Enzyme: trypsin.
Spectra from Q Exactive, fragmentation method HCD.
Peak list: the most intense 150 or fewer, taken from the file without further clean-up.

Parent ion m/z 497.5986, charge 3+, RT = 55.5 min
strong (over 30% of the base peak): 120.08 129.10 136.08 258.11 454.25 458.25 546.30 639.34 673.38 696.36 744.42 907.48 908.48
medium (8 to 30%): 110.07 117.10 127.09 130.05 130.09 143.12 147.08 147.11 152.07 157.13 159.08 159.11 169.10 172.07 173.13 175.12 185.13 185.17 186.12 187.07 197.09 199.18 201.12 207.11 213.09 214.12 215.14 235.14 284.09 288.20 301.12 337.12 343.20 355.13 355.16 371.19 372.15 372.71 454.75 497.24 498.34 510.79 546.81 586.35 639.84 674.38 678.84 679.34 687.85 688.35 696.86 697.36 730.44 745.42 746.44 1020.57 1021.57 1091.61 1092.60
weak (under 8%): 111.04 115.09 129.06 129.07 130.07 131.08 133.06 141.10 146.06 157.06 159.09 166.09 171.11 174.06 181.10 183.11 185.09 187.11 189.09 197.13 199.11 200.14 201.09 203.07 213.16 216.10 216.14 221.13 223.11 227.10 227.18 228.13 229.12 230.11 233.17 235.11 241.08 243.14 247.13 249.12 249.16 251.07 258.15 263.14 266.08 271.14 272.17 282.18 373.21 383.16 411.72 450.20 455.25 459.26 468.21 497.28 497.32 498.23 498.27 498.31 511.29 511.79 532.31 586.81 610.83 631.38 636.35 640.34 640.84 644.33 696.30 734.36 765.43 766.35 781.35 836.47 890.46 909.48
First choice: VNGEAIYASKPWR
ID confidence: 99%
Elemental formula: C68H103N19O19; Theoretical neutral mass: 1489.7678 Da; Matched intensity: 58%; Backbone bonds with an ion: 11 of 12; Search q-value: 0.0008; Residues the ladder does not order: P11-W12
Identified fragments:
mz,ion
907.48,y7
744.42,y6
458.25,y3
639.34,y11 2+
696.36,y12 2+
136.08,imm Y
908.48,y7 M+1
454.25,y7 2+
546.30,y9 2+
258.11,int. GEA
673.38,y5
687.85,y12-NH3 2+
639.84,y11 2+ M+1
546.81,y9 2+ M+1
214.12,b2
688.35,y12-NH3 2+ M+1
696.86,y12 2+ M+1
157.13,int. AI-CO
175.12,y1
372.15,int. NGEA
197.09,b2-NH3
510.79,y8 2+
1020.57,y8
745.42,y6 M+1
186.12,a2
159.08,int. AS
185.13,int. AI
301.12,int. NGE
1091.61,y9
187.07,int. GE
454.75,y7 2+ M+1
172.07,int. NG
674.38,y5 M+1
586.35,y4
372.71,y6 2+
371.19,int. GEAI
697.36,y12 2+ M+2
207.11,int. YA-CO
1021.57,y8 M+1
201.09,int. EA
216.14,int. SK
909.48,y7 M+2
511.29,y8 2+ M+1
640.34,y11 2+ M+2
235.11,int. YA
459.26,y3 M+1
610.83,y10 2+
373.21,y6 2+ M+1
159.09,imm W
455.25,y7 2+ M+2
511.79,y8 2+ M+2
640.84,y11 2+ M+3
131.08,int. AS-CO
271.14,b3
890.46,y7-NH3
383.16,b4-NH3